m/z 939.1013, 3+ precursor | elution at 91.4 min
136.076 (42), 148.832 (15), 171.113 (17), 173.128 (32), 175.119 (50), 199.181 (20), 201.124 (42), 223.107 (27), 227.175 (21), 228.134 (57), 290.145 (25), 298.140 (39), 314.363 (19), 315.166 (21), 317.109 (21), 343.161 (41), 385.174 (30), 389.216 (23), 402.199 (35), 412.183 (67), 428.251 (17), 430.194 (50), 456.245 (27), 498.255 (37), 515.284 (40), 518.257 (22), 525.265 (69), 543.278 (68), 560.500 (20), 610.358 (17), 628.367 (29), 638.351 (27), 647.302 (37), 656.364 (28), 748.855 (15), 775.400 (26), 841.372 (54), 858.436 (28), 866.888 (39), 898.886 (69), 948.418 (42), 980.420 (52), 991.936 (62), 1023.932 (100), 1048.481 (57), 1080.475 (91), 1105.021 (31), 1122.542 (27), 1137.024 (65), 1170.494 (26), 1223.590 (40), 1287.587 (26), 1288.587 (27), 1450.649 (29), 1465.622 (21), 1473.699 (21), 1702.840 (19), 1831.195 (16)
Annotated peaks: 175.119 is y1; 290.145 is y2; 389.216 is y3; 518.257 is y4; 647.302 is y5; 775.400 is y6; 1287.587 is y10; 1450.649 is y11; 841.372 is y14^2; 898.886 is y15^2; 980.420 is y16^2; 1023.932 is y17^2; 1080.475 is y18^2; 1137.024 is y19^2; 201.124 is b2; 430.194 is b5; 543.278 is b6; 656.364 is b7; 858.436 is y7-CH4SO; 1122.542 is y9-CH4SO; 1223.590 is y10-CH4SO; 866.888 is y15-CH4SO^2; 948.418 is y16-CH4SO^2; 991.936 is y17-CH4SO^2; 1048.481 is y18-CH4SO^2; 1105.021 is y19-CH4SO^2; 298.140 is b3-H2O; 412.183 is b5-H2O; 525.265 is b6-H2O; 638.351 is b7-H2O; 173.128 is a2; 402.199 is a5; 515.284 is a6; 628.367 is a7; 171.113 is internal GL; 199.181 is internal LL-CO; 227.175 is internal LL; 228.134 is internal GGL; 317.109 is internal SDGG; 343.161 is internal DGGL; 136.076 is immonium Y; 1288.587 is y10+i
Sequence: LSDGGLLLSYDGSSYTTYM[Oxidation]KEEVDR
Estimated probability: 99%
PTMs: oxidation on M19
Precursor error: -3.0 ppm
Cleavages seen: 16 of 24
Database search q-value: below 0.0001
Species: Homo sapiens
Precursor neutral mass: 2814.282 Da
Order not shown by the fragments: L1-S2, D3-G5, G12-S14, T16-M19

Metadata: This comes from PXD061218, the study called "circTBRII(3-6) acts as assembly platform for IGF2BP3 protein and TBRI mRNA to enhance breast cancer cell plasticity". Taxonomy: Homo sapiens. Conditions of this sample: strain: MDA-MB-231; material: cell lysate; extract: RNA pull-down with biotinylated antisense probe, on-bead tryptic digest. Proteins were digested with trypsin. Acquisition details: instrument Orbitrap Exploris 480, fragmentation HCD.